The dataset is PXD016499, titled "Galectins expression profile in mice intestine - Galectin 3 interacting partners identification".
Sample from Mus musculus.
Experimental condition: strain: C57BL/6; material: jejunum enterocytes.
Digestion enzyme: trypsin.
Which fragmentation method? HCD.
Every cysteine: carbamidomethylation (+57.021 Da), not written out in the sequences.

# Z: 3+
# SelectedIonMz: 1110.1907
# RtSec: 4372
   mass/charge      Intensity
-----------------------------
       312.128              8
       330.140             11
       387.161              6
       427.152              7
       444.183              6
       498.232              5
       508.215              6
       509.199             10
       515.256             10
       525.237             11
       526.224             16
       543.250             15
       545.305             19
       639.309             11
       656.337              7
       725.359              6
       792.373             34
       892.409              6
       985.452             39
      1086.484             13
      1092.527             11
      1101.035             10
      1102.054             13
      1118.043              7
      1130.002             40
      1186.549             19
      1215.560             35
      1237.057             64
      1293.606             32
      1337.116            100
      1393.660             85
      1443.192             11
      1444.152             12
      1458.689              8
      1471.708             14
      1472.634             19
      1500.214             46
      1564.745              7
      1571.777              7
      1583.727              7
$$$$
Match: NSQGGVISITISSDWAEPRDPSNQEDVEAAR
Estimated confidence: 0.99
Molecular formula: C138H218N42O54
Calculated mass: 3327.5604 Da
Mass error: -3.0 ppm
Share of listed intensity explained: 86%
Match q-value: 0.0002
Species: Mus musculus
Order not shown by the fragments: N1-Q3, S13-D14, A16-E17, P18-D20, P21-D26, V27-R31
Assignments: 312.13: b(3)-H2O, 330.14: b(3), 387.16: b(4), 427.15: b(5)-NH3, 444.18: b(5), 498.23: EPRD internal, 515.26: a(6), 525.24: b(6)-H2O, 526.22: b(6)-NH3, 543.25: b(6), 545.31: y(5), 639.31: b(7)-NH3, 656.34: b(7), 725.36: b(8)-H2O, 792.37: y(14) 2+, 892.41: y(16) 2+, 985.45: y(17) 2+, 1086.48: y(19) 2+, 1130.00: y(20) 2+, 1186.55: y(21) 2+, 1215.56: y(11), 1237.06: y(22) 2+, 1293.61: y(23) 2+, 1337.12: y(24) 2+, 1393.66: y(25) 2+, 1443.19: y(26) 2+, 1471.71: y(27) 2+, 1500.21: y(28) 2+, 1583.73: y(14)